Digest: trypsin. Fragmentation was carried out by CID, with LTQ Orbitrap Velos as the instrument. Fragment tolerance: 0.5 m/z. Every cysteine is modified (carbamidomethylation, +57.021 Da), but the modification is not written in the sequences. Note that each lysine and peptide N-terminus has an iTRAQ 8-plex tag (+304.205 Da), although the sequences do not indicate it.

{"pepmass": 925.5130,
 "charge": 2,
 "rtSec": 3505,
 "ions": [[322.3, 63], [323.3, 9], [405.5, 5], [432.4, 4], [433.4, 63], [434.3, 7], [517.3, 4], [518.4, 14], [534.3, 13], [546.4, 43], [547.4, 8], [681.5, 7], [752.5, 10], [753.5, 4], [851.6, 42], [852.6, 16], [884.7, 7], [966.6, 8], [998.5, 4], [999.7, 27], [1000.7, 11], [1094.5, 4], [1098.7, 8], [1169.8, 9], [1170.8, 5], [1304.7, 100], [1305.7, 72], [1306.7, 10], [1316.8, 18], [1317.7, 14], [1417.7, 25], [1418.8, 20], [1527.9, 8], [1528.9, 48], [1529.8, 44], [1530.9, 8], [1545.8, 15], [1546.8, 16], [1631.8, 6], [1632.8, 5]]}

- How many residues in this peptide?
  Residues: 13.

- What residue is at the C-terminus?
  R, arginine.

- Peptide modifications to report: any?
  No reportable modification.

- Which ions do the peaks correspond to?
  - y(2), 322.3
- a(1), 405.5
- b(1), 433.4
- b(1) M+1, 434.3
- y(4)-17, 517.3
- a(2), 518.4
- y(4), 534.3
- b(2), 546.4
- b(2) M+1, 547.4
- y(5), 681.5
- y(6), 752.5
- y(6) M+1, 753.5
- y(7), 851.6
- y(7) M+1, 852.6
- b(5), 884.7
- y(8), 966.6
- b(6), 999.7
- b(6) M+1, 1000.7
- y(9), 1094.5
- b(7), 1098.7
- b(8), 1169.8
- b(8) M+1, 1170.8
- y(11), 1304.7
- y(11) M+1, 1305.7
- b(9), 1316.8
- b(9) M+1, 1317.7
- y(12), 1417.7
- y(12) M+1, 1418.8
- b(11), 1528.9
- b(11) M+1, 1529.8

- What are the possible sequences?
  QIPLQDVAFPDFR
Reliability: 0.90

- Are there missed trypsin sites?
  No.